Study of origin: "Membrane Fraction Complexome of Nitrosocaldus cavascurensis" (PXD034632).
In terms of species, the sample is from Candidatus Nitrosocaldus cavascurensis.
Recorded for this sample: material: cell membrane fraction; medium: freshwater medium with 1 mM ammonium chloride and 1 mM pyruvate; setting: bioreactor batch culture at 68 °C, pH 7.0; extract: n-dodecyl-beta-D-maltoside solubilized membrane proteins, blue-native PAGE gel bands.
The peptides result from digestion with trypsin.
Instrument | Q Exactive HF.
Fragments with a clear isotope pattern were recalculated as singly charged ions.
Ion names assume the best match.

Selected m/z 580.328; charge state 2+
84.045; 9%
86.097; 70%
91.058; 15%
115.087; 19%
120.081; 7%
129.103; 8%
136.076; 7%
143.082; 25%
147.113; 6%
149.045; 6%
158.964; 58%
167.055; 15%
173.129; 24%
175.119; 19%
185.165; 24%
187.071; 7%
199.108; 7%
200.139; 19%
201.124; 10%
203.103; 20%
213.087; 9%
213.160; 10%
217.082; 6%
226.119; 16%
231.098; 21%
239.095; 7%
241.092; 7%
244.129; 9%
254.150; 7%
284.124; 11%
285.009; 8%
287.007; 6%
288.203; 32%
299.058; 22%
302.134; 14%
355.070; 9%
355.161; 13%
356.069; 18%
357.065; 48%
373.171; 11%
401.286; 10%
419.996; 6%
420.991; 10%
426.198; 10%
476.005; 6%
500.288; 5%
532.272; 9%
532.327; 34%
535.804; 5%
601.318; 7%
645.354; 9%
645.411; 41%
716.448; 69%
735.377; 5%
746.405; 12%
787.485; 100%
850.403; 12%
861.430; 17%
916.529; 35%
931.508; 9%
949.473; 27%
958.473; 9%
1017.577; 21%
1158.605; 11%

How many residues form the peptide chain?
Peptide length = 11 residues.

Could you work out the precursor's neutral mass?
A neutral mass of 1158.641 Da follows from (m/z − 1.00728) × 2.

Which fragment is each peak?
y_1 175.119 | y_2 288.203 | y_3 401.286 | y_4 532.327 | y_5 645.411 | y_6 716.448 | y_7 787.485 | y_8 916.529 | y_9 1017.577 | b_2 143.082 | b_3 244.129 | b_4 373.171 | y_9-H2O^2 500.288 | y_10-H2O^2 535.804 | b_3-H2O 226.119 | b_4-H2O 355.161 | b_5-H2O 426.198 | a_2 115.087 | internal-TE-CO 203.103 | internal-TE-H2O 213.087 | internal-TE 231.098 | internal-ATE-H2O 284.124 | internal-ATE 302.134 | imm(E-H2O) 84.045 | imm(L/I) 86.097

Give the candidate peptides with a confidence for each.
AATEAAIMILR 99%

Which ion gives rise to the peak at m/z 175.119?
The m/z 175.119 peak is y_1, meaning the last residue (R), charge 1+.

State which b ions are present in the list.
b2, b3 and b4.

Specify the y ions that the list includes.
y1, y2, y3, y4, y5, y6, y7, y8 and y9.